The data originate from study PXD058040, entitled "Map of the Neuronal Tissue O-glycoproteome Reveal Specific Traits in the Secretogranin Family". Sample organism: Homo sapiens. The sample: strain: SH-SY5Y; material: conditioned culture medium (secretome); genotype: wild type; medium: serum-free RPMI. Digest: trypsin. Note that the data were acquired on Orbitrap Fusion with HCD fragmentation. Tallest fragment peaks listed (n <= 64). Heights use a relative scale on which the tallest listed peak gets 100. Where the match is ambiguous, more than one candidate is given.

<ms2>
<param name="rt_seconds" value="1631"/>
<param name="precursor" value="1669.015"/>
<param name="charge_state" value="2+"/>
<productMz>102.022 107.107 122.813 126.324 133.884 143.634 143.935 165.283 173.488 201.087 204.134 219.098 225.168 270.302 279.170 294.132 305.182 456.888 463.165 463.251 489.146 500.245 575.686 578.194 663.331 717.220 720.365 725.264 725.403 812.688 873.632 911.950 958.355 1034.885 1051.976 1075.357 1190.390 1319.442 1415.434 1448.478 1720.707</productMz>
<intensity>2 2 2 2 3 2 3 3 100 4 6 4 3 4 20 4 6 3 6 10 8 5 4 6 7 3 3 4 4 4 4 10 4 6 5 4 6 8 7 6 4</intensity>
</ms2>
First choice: LAADEDDDDDDEEDDDEDDDDDDFDDEEA (fairly confident, 90%)
Mods: none | Molecular formula: C126H169N29O78 | Share of listed intensity explained: 23% | Cleavages seen: 10 of 28 | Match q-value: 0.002 | Protein match: Nucleophosmin (NPM1, P06748) | Protein positions: 158-186 | Species: Homo sapiens | Peptide ends: one end was not made by the enzyme | Order not fixed by the main ion series: L1-E5, D14-E17, D26-E27, E28-A29
Fragment assignments: 201.087 (y2-H2O), 219.098 (y2), 463.165 (y4), 489.146 (internal-DDEE), 500.245 (b5), 578.194 (y5), 725.264 (y6), 1075.357 (b10), 1190.390 (b11), 1319.442 (b12), 1415.434 (y12), 1448.478 (b13)